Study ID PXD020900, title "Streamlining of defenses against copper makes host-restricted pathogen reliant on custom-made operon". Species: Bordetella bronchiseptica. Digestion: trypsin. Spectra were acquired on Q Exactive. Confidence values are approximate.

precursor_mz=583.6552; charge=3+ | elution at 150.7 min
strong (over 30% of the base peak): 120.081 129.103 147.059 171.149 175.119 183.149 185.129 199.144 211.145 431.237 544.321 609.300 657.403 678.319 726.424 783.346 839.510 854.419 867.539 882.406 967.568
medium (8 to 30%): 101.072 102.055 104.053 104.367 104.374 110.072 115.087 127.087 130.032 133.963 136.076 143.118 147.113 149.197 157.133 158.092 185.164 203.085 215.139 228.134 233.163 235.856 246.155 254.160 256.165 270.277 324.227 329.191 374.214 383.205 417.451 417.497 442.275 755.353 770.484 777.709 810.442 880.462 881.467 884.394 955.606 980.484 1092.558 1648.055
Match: RPEPEC[Propionamide]VPLLLGQAR [0.90]
Molecular formula: C76H129N23O22S | Precursor error: +2.0 ppm | Share of listed intensity explained: 39% | Bond coverage: 12 of 14 | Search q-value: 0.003 | Protein's organism: Bordetella bronchiseptica | Residues the ladder does not order: R1-P2, P4-E5
Assigned peaks: 867.539 [y(8)] | 657.403 [y(6)] | 431.237 [y(4)] | 544.321 [y(5)] | 175.119 [y(1)] | 882.406 [b(7)] | 609.300 [b(5)] | 854.419 [a(7)] | 783.346 [b(6)] | 770.484 [y(7)] | 254.160 [b(2)] | 324.227 [PLL internal] | 383.205 [b(3)] | 755.353 [a(6)] | 158.092 [y(1)-17] | 101.072 [Q immonium] | 1092.558 [b(9)] | 374.214 [y(3)] | 102.055 [E immonium] | 246.155 [y(2)]